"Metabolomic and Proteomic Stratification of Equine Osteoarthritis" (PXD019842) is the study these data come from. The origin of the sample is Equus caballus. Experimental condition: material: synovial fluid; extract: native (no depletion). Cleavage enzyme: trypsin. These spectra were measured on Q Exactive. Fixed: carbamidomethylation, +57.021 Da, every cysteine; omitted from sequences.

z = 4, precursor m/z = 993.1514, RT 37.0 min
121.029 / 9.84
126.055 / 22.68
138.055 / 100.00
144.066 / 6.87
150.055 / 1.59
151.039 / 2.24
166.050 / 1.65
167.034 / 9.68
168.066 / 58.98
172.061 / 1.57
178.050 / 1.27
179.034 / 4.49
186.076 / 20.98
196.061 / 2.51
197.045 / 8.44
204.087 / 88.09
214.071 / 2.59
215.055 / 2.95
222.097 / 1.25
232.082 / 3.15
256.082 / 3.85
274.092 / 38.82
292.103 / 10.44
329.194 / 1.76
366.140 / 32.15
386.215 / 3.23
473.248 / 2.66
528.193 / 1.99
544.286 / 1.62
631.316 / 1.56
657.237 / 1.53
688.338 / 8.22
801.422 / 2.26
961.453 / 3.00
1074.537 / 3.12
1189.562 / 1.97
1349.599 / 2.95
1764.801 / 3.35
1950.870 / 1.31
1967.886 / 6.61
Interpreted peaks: 329.194: y3 +PGR; 386.215: y4 +G; 473.248: y5 +S; 544.286: y6 +A; 631.316: y7 +S; 688.338: y8 +G; 801.422: y9 +I; 961.453: y10 +C; 1074.537: y11 +L; 1189.562: y12 +D; 1349.599: y13 +C; 138.055: HexNAc fragment oxonium; 144.066: HexNAc fragment oxonium; 168.066: HexNAc-2H2O oxonium; 186.076: HexNAc-H2O oxonium; 204.087: HexNAc oxonium; 274.092: NeuAc-H2O oxonium; 292.103: NeuAc oxonium; 366.140: HexHexNAc oxonium; 528.193: Hex2HexNAc oxonium; 657.237: HexHexNAcNeuAc oxonium; 1764.801: Y0; 1967.886: Y1
Candidate: N(+2204.77)STLCDLCIGSASGPGR - 0.90
Modifications: an N-glycan of composition HexNAc4Hex5NeuAc2 on N1
Calculated mass: 3968.5655 Da
Error: +2.8 ppm
Cleavages seen: 11 of 16
Neutral mass: 3968.576 Da
Order not fixed by the main ion series: N1-L4, P15-R17